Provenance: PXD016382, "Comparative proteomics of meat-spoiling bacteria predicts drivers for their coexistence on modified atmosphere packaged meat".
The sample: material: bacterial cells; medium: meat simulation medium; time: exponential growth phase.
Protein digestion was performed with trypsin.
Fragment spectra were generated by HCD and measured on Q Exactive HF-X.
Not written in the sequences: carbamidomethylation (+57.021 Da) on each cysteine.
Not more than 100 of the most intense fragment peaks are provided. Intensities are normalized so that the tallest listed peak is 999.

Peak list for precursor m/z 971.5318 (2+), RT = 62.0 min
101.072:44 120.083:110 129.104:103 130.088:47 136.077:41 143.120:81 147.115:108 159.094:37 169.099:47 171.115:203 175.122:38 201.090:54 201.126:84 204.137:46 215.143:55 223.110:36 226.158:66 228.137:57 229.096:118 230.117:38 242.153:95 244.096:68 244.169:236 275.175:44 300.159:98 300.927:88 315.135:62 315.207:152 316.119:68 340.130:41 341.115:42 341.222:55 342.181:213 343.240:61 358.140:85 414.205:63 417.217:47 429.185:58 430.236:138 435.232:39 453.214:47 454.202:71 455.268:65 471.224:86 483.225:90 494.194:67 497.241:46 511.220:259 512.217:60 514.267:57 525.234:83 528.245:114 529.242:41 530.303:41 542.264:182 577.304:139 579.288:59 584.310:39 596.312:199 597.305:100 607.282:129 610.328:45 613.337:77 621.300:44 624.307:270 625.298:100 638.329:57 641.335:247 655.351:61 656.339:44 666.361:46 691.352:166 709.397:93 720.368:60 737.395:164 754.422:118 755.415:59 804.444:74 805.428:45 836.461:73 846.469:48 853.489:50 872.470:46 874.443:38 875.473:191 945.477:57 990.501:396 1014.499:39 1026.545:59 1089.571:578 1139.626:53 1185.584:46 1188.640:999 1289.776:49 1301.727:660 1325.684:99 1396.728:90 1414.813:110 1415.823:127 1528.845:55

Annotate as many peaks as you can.
147.115: y1 | 244.169: y2 | 315.207: y3 | 430.236: y4 | 577.304: y5 | 691.352: y6 | 804.444: y7 | 875.473: y8 | 990.501: y9 | 1089.571: y10 | 1188.640: y11 | 1301.727: y12 | 1414.813: y13 | 1528.845: y14 | 171.115: b2 | 300.159: b3 | 414.205: b4 | 528.245: b5 | 641.335: b6 | 754.422: b7 | 853.489: b8 | 129.104: y1-H2O | 130.088: y1-NH3 | 226.158: y2-H2O | 511.220: b5-NH3 | 624.307: b6-NH3 | 737.395: b7-NH3 | 836.461: b8-NH3 | 143.120: a2 | 613.337: a6 | 169.099: internal AP | 201.090: internal AE | 228.137: internal NL | 229.096: internal NN | 244.096: internal EN | 315.135: internal AEN | 340.130: internal ENN-H2O | 341.222: internal NLI | 342.181: internal NNL | 358.140: internal ENN | 455.268: internal NNLI | 471.224: internal ENNL | 120.083: imm. F | 1415.823: y13 M+1

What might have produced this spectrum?
VAENNLIVVDALNFDAPK
Confidence: 99%
Could also be: none in contention

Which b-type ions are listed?
b2, b3, b4, b5, b6, b7 and b8.